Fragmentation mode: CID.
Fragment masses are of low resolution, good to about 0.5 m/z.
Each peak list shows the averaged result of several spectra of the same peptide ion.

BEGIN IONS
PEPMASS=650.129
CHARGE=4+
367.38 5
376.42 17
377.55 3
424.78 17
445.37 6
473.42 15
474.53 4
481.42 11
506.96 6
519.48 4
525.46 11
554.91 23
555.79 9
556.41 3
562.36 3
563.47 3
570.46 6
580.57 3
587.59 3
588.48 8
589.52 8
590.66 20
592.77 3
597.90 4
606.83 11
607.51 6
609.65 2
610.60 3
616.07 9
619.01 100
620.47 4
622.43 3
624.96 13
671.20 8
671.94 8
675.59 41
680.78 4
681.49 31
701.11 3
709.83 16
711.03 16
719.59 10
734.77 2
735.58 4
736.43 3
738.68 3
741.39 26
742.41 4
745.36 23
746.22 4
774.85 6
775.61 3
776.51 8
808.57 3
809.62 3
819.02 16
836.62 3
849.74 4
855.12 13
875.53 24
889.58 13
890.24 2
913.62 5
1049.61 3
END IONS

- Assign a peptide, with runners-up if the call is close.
  [TMT6plex]-STTTVGLC[Carbamidomethyl]QALGAFLDK[TMT6plex]K[TMT6plex], 99%

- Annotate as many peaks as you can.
  y7^2+: 619.01
y8^2+: 675.59
b11^2+: 681.49
b15^2+: 875.53
y5^2+: 554.91
b13^2+: 745.36
y6^2+: 590.66
y3^2+: 424.78
y1: 376.42
b14^2+: 819.02
b12^2+: 709.83
y11^2+: 855.12
b10^2+: 624.96
b7: 889.58
y4^2+: 481.42
b5: 719.59
b10-H2O^2+: 616.07
b6: 776.51
b3: 519.48
b4: 620.47
b8: 1049.61
y1 M+1: 377.55

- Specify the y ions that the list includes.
  y1, y3, y4, y5, y6, y7, y8 and y11.